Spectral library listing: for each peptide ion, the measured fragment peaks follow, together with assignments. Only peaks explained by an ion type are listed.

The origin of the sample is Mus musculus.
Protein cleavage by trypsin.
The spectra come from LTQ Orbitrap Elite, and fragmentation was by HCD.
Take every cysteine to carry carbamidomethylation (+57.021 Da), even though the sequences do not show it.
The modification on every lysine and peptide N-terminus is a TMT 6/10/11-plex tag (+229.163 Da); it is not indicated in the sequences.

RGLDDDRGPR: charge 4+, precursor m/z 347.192
BEGIN PEAKS
[112.086]=0.13 (immonium R-NH3)
[175.120]=0.31 (y1)
[193.639]=0.12 (b1^2+)
[230.170]=0.90 (whole tag)
[243.151]=0.56 (y4^2+)
[255.146]=0.15 (y2-NH3)
[272.172]=0.16 (y2)
[300.665]=1.00 (y5^2+)
[329.193]=0.58 (y3)
[336.206]=0.43 (b4^2+)
[358.178]=0.15 (y6^2+)
[393.717]=0.41 (b5^2+)
[415.696]=0.31 (y7^2+)
[426.272]=0.25 (b2-NH3)
[451.238]=0.17 (b6^2+)
[468.277]=0.16 (y4-NH3)
[500.753]=0.20 (y9^2+)
END PEAKS
Conf.: 99%